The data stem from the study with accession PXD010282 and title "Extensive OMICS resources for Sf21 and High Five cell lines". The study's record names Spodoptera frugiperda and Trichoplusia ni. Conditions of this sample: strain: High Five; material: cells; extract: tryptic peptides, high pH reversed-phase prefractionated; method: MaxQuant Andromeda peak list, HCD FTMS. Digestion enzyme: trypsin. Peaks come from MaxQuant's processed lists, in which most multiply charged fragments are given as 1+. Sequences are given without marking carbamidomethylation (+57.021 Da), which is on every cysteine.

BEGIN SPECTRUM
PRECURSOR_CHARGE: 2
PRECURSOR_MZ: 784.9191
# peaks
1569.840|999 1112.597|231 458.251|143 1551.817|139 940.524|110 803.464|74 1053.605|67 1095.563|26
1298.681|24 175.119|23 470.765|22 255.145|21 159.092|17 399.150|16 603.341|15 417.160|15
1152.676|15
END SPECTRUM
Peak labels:
ion	m/z
y1	175.119
y5	603.341
y7	803.464
y8	940.524
y8^2	470.765
y9	1053.605
y10	1152.676
b4	417.160
b4-18	399.150
Top candidate: EASEVLHSLLSVER - fairly high
Mods: none
Formula: C67H113N19O24
Monoisotopic mass: 1567.8206 Da
Mass error: +2.0 ppm
Cleavages seen: 6 of 13
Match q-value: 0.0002
Order taken from the database: E1-E4, S8-L9, L10-E13